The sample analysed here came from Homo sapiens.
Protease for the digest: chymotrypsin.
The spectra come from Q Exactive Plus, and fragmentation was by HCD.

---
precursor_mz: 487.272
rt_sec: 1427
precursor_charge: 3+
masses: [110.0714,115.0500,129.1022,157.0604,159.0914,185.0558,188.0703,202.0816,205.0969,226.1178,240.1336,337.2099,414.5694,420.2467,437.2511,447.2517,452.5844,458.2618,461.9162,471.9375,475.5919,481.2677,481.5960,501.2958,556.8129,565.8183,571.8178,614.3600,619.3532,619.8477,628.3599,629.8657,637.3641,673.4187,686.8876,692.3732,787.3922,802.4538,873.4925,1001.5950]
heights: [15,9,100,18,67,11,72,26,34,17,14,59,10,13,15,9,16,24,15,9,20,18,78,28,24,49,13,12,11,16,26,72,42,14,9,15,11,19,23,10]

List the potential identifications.
1. SNKEKAEARKLW	99%

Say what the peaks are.
159.0914 = Imm-W, 185.0558 = b2-NH3, 202.0816 = b2, 205.0969 = y1, 337.2099 = y5^2, 420.2467 = y10^3, 437.2511 = y7^2, 458.2618 = y11^3, 481.2677 = precursor-H2O^3, 481.5960 = precursor-NH3^3, 501.2958 = y8^2, 556.8129 = y9-H2O^2, 565.8183 = y9^2, 571.8178 = b10^2, 619.3532 = b11-H2O^2, 619.8477 = b11-NH3^2, 628.3599 = b11^2, 629.8657 = y10^2, 673.4187 = y5, 686.8876 = y11^2, 787.3922 = b7, 802.4538 = y6, 873.4925 = y7, 1001.5950 = y8